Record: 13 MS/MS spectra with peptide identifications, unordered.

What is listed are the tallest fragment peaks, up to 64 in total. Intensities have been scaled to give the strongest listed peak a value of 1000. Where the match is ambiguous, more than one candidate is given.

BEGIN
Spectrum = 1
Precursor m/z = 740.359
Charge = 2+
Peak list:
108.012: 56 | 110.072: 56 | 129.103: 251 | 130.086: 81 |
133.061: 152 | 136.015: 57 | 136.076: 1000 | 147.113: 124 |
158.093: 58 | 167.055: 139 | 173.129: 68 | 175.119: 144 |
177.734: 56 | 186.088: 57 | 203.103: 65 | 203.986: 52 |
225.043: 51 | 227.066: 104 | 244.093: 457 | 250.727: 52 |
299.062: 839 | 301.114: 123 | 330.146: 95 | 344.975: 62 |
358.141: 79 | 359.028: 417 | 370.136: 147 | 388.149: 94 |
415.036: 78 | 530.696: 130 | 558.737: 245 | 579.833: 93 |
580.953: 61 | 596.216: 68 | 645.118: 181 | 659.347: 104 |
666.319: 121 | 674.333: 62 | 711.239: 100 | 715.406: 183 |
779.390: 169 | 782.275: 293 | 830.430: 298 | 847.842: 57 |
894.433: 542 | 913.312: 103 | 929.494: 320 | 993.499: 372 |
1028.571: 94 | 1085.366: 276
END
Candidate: DQGSVVDIESM(+15.99)KR [0.99]
Labelled peaks:
m/z 175.12: y(1)
m/z 666.32: y(5)
m/z 894.43: y(7)
m/z 993.50: y(8)
m/z 244.09: b(2)
m/z 301.11: b(3)
m/z 388.15: b(4)
m/z 158.09: y(1)-NH3
m/z 715.41: y(6)-CH4SO
m/z 830.43: y(7)-CH4SO
m/z 1028.57: y(9)-CH4SO
m/z 674.33: y(12)-NH3^2
m/z 227.07: b(2)-NH3
m/z 370.14: b(4)-H2O

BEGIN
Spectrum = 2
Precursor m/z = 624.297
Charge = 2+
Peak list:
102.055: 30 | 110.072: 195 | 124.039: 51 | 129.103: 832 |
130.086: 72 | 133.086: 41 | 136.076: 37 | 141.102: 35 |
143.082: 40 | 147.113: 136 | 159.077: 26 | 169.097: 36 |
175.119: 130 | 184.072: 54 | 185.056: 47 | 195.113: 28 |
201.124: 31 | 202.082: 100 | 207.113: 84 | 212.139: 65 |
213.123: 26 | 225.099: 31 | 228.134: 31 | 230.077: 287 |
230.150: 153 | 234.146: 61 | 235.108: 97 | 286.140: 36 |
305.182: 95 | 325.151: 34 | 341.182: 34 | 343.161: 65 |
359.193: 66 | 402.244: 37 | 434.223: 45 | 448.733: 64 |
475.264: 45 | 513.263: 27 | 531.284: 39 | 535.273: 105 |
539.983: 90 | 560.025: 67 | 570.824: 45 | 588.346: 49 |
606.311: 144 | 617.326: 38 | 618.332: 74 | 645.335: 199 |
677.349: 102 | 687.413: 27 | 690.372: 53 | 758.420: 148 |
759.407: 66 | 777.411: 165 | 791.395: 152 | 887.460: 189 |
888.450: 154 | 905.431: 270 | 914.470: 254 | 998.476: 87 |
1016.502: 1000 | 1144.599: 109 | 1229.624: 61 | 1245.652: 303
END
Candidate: NDLNNAATEASK [0.99]
Labelled peaks:
m/z 147.11: y(1)
m/z 234.15: y(2)
m/z 305.18: y(3)
m/z 434.22: y(4)
m/z 535.27: y(5)
m/z 606.31: y(6)
m/z 677.35: y(7)
m/z 791.40: y(8)
m/z 905.43: y(9)
m/z 230.08: b(2)
m/z 343.16: b(3)
m/z 129.10: y(1)-H2O
m/z 130.09: y(1)-NH3
m/z 325.15: b(3)-H2O
m/z 202.08: a(2)
m/z 102.06: imm. E

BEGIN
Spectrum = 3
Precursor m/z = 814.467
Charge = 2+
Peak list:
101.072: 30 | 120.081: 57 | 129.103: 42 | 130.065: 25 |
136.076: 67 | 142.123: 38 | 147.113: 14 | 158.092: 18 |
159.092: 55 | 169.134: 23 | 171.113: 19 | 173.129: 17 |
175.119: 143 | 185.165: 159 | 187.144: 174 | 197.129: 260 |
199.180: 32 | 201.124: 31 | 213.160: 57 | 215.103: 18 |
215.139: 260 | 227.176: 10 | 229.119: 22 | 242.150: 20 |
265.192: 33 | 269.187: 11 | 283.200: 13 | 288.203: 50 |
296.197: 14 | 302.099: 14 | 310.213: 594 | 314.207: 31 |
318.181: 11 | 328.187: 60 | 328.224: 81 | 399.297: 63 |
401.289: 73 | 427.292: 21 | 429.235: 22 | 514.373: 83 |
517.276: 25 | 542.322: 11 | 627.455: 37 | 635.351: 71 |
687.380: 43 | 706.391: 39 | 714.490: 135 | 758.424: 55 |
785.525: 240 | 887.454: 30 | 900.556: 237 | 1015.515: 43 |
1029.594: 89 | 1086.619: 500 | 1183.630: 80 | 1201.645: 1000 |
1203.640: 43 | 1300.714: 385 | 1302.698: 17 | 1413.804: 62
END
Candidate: LTLVDGEDASILLLR [0.99]
Labelled peaks:
m/z 175.12: y(1)
m/z 288.20: y(2)
m/z 401.29: y(3)
m/z 514.37: y(4)
m/z 627.46: y(5)
m/z 714.49: y(6)
m/z 785.53: y(7)
m/z 900.56: y(8)
m/z 1029.59: y(9)
m/z 1086.62: y(10)
m/z 1201.65: y(11)
m/z 1300.71: y(12)
m/z 1413.80: y(13)
m/z 215.14: b(2)
m/z 328.22: b(3)
m/z 427.29: b(4)
m/z 542.32: b(5)
m/z 158.09: y(1)-NH3
m/z 1183.63: y(11)-H2O
m/z 197.13: b(2)-H2O
m/z 310.21: b(3)-H2O
m/z 187.14: a(2)
m/z 399.30: a(4)
m/z 173.13: SI-CO internal
m/z 185.17: LV-CO internal
m/z 199.18: IL-CO internal
m/z 201.12: SI internal
m/z 213.16: LV internal
m/z 215.10: VD internal
m/z 227.18: IL internal
m/z 296.20: TLV-H2O internal
m/z 302.10: DGE internal
m/z 314.21: TLV internal
m/z 328.19: LVD internal
m/z 429.24: TLVD internal

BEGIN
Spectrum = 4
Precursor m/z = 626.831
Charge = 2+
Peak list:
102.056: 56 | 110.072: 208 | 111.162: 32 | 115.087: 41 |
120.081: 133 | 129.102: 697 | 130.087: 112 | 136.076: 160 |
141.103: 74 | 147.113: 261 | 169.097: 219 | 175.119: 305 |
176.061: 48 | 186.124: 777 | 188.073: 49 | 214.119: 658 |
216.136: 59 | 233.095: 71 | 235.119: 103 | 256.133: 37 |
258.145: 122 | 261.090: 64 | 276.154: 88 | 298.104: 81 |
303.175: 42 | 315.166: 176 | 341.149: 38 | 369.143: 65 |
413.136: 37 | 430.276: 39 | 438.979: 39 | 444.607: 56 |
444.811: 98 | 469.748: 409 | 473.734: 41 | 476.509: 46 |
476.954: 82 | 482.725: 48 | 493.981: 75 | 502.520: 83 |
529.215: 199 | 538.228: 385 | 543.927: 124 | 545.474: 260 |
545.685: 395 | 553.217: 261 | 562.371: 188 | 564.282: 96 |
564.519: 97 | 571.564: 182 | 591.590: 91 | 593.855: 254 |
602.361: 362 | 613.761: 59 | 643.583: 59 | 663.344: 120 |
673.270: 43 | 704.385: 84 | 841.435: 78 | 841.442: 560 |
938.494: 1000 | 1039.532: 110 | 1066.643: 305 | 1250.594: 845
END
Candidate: NVTPHESLVEK [0.99]
Labelled peaks:
m/z 147.11: y(1)
m/z 276.15: y(2)
m/z 704.39: y(6)
m/z 841.44: y(7)
m/z 938.49: y(8)
m/z 469.75: y(8)^2
m/z 1039.53: y(9)
m/z 214.12: b(2)
m/z 315.17: b(3)
m/z 129.10: y(1)-H2O
m/z 130.09: y(1)-NH3
m/z 258.15: y(2)-H2O
m/z 186.12: a(2)
m/z 564.28: PHESL internal
m/z 663.34: PHESLV internal
m/z 102.06: imm. E
m/z 110.07: imm. H

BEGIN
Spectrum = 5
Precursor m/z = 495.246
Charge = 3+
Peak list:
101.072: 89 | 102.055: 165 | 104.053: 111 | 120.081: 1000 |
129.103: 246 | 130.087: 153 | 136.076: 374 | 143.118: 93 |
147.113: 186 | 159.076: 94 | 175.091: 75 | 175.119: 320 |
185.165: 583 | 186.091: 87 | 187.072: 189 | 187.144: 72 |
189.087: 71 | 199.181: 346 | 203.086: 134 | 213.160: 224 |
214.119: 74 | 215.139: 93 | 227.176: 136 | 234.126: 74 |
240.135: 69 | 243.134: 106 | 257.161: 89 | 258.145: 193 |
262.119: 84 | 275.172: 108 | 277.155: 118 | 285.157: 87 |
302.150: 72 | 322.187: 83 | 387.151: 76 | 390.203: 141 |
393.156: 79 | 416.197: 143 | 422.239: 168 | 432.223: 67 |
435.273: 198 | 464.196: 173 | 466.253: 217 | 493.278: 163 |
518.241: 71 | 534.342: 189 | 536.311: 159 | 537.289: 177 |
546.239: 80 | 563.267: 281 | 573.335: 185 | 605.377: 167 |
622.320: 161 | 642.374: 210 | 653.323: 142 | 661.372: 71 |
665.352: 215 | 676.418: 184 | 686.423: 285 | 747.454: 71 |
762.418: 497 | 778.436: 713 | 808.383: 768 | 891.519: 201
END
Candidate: MAVNFIGEEAFQK [0.99]
Labelled peaks:
m/z 147.11: y(1)
m/z 275.17: y(2)
m/z 422.24: y(3)
m/z 493.28: y(4)
m/z 622.32: y(5)
m/z 808.38: y(7)
m/z 203.09: b(2)
m/z 302.15: b(3)
m/z 416.20: b(4)
m/z 563.27: b(5)
m/z 129.10: y(1)-H2O
m/z 130.09: y(1)-NH3
m/z 257.16: y(2)-H2O
m/z 258.15: y(2)-NH3
m/z 546.24: b(5)-NH3
m/z 175.09: a(2)
m/z 285.16: AVN internal
m/z 387.15: GEEA internal
m/z 432.22: AVNF internal
m/z 101.07: imm. Q
m/z 102.06: imm. E
m/z 104.05: imm. M
m/z 120.08: imm. F

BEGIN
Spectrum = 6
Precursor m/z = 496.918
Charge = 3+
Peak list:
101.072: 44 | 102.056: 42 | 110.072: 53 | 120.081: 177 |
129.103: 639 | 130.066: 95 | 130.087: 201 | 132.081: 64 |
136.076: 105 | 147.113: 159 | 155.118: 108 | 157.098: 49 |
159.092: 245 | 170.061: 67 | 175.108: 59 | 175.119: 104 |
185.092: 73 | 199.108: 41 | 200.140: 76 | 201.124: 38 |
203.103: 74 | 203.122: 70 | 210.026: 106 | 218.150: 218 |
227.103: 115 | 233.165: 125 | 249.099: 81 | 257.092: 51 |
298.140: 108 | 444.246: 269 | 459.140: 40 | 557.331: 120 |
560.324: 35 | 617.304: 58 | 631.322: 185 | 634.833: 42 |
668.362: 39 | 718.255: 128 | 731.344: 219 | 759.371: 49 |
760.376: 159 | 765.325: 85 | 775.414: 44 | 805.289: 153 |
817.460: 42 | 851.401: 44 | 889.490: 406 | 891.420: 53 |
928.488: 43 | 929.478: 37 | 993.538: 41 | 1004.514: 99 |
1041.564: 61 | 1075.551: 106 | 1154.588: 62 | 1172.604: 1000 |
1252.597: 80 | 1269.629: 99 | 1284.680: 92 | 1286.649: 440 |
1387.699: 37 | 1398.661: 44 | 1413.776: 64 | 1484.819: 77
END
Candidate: TTNPADSSVGRVER [0.99]
Labelled peaks:
m/z 175.12: y(1)
m/z 889.49: y(8)
m/z 1004.51: y(9)
m/z 1075.55: y(10)
m/z 1172.60: y(11)
m/z 1286.65: y(12)
m/z 1387.70: y(13)
m/z 203.10: b(2)
m/z 1154.59: y(11)-H2O
m/z 1269.63: y(12)-NH3
m/z 185.09: b(2)-H2O
m/z 175.11: a(2)
m/z 102.06: imm. E

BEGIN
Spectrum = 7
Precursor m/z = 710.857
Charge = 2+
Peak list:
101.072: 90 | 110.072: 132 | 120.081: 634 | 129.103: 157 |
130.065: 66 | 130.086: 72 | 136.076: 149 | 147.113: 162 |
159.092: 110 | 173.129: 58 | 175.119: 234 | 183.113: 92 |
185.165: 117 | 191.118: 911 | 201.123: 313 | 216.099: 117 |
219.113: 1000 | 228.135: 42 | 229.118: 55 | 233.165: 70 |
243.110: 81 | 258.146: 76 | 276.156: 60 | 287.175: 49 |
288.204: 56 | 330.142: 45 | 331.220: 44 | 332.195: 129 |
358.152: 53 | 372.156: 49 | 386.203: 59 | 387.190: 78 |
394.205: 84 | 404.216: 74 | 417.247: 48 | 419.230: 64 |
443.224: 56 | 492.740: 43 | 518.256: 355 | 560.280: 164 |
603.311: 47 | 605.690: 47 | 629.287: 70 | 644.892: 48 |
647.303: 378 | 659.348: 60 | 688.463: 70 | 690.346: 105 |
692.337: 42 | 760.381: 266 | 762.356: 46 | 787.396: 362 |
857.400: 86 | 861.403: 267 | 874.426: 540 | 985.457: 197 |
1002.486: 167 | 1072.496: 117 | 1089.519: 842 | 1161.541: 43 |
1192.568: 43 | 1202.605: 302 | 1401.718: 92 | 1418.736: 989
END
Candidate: AFLSQNLENQEK [0.99]
Labelled peaks:
m/z 147.11: y(1)
m/z 276.16: y(2)
m/z 404.22: y(3)
m/z 518.26: y(4)
m/z 647.30: y(5)
m/z 760.38: y(6)
m/z 874.43: y(7)
m/z 1002.49: y(8)
m/z 1089.52: y(9)
m/z 1202.61: y(10)
m/z 219.11: b(2)
m/z 332.20: b(3)
m/z 419.23: b(4)
m/z 129.10: y(1)-H2O
m/z 130.09: y(1)-NH3
m/z 258.15: y(2)-H2O
m/z 386.20: y(3)-H2O
m/z 387.19: y(3)-NH3
m/z 629.29: y(5)-H2O
m/z 857.40: y(7)-NH3
m/z 985.46: y(8)-NH3
m/z 492.74: y(8)-H2O^2
m/z 1072.50: y(9)-NH3
m/z 191.12: a(2)
m/z 173.13: LS-CO internal
m/z 183.11: LS-H2O internal
m/z 201.12: LS internal
m/z 216.10: SQ internal
m/z 228.14: NL internal
m/z 243.11: QN internal
m/z 330.14: SQN internal
m/z 443.22: LSQN internal
m/z 101.07: imm. Q
m/z 120.08: imm. F

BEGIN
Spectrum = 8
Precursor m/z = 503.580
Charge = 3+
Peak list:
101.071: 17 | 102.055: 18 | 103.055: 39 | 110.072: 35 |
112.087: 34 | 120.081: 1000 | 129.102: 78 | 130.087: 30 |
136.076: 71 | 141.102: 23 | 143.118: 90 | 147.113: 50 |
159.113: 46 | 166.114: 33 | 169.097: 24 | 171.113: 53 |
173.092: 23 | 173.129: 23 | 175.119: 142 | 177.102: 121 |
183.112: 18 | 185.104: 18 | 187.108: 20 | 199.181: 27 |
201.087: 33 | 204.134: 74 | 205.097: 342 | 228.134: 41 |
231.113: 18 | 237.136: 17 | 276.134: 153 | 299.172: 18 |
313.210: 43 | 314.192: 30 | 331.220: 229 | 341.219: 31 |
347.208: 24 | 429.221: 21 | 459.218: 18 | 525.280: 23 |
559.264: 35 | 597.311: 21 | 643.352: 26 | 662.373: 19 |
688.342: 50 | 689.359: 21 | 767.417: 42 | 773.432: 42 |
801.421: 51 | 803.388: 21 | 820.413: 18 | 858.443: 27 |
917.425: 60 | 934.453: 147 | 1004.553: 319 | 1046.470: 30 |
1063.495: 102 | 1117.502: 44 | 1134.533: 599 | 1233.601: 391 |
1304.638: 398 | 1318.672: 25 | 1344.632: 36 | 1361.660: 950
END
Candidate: FGAVAENC(+57.02)TLDRR [0.99]
Labelled peaks:
m/z 175.12: y(1)
m/z 331.22: y(2)
m/z 166.11: y(2)^2
m/z 820.41: y(6)
m/z 934.45: y(7)
m/z 1134.53: y(9)
m/z 1233.60: y(10)
m/z 1304.64: y(11)
m/z 1361.66: y(12)
m/z 205.10: b(2)
m/z 276.13: b(3)
m/z 1063.50: b(10)
m/z 313.21: y(2)-H2O
m/z 314.19: y(2)-NH3
m/z 429.22: y(3)-NH3
m/z 643.35: y(5)-NH3
m/z 803.39: y(6)-NH3
m/z 917.43: y(7)-NH3
m/z 459.22: y(7)-NH3^2
m/z 1117.50: y(9)-NH3
m/z 1344.63: y(12)-NH3
m/z 1046.47: b(10)-NH3
m/z 177.10: a(2)
m/z 143.12: AV-CO internal
m/z 171.11: AV internal
m/z 173.09: AE-CO internal
m/z 201.09: AE internal
m/z 228.13: GAV internal
m/z 299.17: GAVA internal
m/z 102.06: imm. E
m/z 112.09: imm. R-NH3
m/z 120.08: imm. F

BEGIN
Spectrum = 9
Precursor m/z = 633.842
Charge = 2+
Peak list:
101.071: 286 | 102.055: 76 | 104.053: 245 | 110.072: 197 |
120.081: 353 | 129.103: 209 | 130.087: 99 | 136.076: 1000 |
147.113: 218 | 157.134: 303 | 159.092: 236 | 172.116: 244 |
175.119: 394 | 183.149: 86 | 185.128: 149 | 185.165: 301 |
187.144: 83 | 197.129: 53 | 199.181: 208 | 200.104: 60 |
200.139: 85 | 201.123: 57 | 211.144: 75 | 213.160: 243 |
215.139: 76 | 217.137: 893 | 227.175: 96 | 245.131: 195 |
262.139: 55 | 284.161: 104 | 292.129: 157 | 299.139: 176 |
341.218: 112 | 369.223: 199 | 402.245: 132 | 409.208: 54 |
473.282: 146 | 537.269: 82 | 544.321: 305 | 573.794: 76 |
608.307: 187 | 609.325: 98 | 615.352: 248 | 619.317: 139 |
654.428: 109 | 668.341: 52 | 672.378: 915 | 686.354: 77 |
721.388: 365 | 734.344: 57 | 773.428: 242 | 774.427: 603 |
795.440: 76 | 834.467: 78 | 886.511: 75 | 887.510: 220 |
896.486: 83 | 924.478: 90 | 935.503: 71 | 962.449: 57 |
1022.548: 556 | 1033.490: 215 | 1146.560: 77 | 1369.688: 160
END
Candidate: MLSTILAQFDK [0.99]
Labelled peaks:
m/z 147.11: y(1)
m/z 262.14: y(2)
m/z 409.21: y(3)
m/z 537.27: y(4)
m/z 608.31: y(5)
m/z 721.39: y(6)
m/z 834.47: y(7)
m/z 1022.55: y(9)
m/z 245.13: b(2)
m/z 129.10: y(1)-H2O
m/z 130.09: y(1)-NH3
m/z 217.14: a(2)
m/z 101.07: imm. Q
m/z 104.05: imm. M
m/z 120.08: imm. F

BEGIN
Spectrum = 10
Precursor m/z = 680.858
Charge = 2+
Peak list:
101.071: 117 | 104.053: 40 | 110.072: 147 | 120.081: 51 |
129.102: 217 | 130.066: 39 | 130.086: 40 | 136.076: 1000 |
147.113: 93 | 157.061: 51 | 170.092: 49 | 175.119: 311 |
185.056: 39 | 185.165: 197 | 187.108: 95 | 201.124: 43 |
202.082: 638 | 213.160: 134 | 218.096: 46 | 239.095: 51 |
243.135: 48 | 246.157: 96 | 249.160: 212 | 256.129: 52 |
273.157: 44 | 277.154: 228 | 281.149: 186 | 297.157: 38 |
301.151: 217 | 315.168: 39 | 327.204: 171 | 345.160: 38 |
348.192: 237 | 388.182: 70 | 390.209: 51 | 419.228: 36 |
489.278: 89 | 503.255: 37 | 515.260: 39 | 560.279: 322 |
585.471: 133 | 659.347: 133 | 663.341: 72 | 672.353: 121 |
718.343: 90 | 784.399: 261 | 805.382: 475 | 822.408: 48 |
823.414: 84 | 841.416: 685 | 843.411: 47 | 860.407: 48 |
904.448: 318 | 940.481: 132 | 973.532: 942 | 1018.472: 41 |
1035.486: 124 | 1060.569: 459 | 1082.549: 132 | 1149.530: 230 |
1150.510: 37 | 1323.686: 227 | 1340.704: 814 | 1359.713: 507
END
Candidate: SNVSPTLSVETAR [0.90]
Labelled peaks:
m/z 175.12: y(1)
m/z 246.16: y(2)
m/z 973.53: y(9)
m/z 1060.57: y(10)
m/z 202.08: b(2)
m/z 301.15: b(3)
m/z 388.18: b(4)
m/z 185.06: b(2)-NH3
m/z 273.16: a(3)

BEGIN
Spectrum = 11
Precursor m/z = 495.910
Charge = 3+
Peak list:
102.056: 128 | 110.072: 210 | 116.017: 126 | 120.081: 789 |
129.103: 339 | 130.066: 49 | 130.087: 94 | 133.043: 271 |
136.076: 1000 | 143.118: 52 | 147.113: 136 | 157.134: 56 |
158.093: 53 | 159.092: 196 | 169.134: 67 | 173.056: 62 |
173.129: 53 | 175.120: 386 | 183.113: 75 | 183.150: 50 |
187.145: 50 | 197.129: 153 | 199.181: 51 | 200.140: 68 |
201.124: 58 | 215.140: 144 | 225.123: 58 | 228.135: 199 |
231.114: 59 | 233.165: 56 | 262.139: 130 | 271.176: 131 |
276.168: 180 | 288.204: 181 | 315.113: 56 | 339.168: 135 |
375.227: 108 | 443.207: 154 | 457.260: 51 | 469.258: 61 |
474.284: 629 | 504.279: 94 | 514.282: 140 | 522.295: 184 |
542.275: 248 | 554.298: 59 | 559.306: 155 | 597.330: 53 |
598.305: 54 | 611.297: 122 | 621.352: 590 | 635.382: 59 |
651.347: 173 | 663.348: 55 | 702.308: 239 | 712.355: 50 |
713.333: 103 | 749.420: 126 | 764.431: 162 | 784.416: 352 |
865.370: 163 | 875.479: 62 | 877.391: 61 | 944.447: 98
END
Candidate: KGPC(+57.02)VC(+57.02)YFWLR [0.99]
Labelled peaks:
m/z 175.12: y(1)
m/z 288.20: y(2)
m/z 474.28: y(3)
m/z 621.35: y(4)
m/z 784.42: y(5)
m/z 944.45: y(6)
m/z 443.21: b(4)
m/z 542.28: b(5)
m/z 702.31: b(6)
m/z 865.37: b(7)
m/z 158.09: y(1)-NH3
m/z 271.18: y(2)-NH3
m/z 457.26: y(3)-NH3
m/z 514.28: a(5)
m/z 315.11: GPC(+57.02) internal
m/z 120.08: imm. F
m/z 133.04: imm. C(cam)
m/z 136.08: imm. Y
m/z 159.09: imm. W

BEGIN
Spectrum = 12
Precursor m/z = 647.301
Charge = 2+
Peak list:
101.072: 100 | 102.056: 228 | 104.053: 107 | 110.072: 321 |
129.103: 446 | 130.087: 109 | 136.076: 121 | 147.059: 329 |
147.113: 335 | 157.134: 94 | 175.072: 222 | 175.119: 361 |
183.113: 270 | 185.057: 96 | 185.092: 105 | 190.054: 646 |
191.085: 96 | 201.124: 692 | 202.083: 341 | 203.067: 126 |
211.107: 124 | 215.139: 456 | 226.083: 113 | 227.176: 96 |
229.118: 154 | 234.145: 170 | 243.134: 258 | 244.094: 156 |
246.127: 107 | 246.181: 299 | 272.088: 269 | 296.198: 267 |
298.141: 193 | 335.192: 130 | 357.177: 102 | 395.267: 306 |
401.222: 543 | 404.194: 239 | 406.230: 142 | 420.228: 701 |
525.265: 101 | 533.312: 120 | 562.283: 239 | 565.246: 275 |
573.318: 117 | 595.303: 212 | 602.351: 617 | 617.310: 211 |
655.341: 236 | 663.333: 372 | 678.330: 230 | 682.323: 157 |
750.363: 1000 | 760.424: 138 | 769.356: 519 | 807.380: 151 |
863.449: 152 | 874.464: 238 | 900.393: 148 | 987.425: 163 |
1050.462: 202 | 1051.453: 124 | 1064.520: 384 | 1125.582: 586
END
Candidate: (+42.01)-M(+15.99)ETNSAPVASTK [0.90]
Labelled peaks:
m/z 147.11: y(1)
m/z 335.19: y(3)
m/z 406.23: y(4)
m/z 602.35: y(6)
m/z 760.42: y(8)
m/z 874.46: y(9)
m/z 190.05: b(1)
m/z 129.10: y(1)-H2O
m/z 130.09: y(1)-NH3
m/z 102.06: imm. E
m/z 104.05: imm. M

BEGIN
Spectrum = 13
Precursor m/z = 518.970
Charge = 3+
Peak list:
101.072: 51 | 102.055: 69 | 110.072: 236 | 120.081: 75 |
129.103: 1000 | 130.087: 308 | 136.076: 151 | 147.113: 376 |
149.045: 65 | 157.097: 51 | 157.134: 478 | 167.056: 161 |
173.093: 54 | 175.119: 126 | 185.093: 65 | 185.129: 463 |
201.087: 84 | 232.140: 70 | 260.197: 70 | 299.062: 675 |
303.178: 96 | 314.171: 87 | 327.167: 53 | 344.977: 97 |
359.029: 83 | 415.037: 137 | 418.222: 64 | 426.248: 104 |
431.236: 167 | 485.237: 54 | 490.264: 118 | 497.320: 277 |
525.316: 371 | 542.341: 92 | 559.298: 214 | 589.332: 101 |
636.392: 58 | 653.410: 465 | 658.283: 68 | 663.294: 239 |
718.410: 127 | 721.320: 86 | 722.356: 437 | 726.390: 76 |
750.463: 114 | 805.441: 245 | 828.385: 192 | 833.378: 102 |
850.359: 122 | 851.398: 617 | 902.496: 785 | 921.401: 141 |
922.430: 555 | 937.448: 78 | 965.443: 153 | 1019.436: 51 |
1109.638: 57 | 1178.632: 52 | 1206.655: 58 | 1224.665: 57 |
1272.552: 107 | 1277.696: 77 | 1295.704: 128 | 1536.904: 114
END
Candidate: RPATVKPSSNVSAIK [0.99]
Labelled peaks:
m/z 147.11: y(1)
m/z 260.20: y(2)
m/z 718.41: y(7)
m/z 805.44: y(8)
m/z 902.50: y(9)
m/z 426.25: b(4)
m/z 525.32: b(5)
m/z 653.41: b(6)
m/z 750.46: b(7)
m/z 1224.67: b(12)
m/z 1295.70: b(13)
m/z 129.10: y(1)-H2O
m/z 130.09: y(1)-NH3
m/z 1206.66: b(12)-H2O
m/z 1277.70: b(13)-H2O
m/z 497.32: a(5)
m/z 485.24: PSSNV internal

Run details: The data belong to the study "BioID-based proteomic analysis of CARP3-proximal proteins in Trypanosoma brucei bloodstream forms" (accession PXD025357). Species of origin: Trypanosoma brucei. Enzymatic digestion was performed using trypsin. MS/MS acquired on Q Exactive. Peaks come from MaxQuant's processed lists, in which most multiply charged fragments are given as 1+.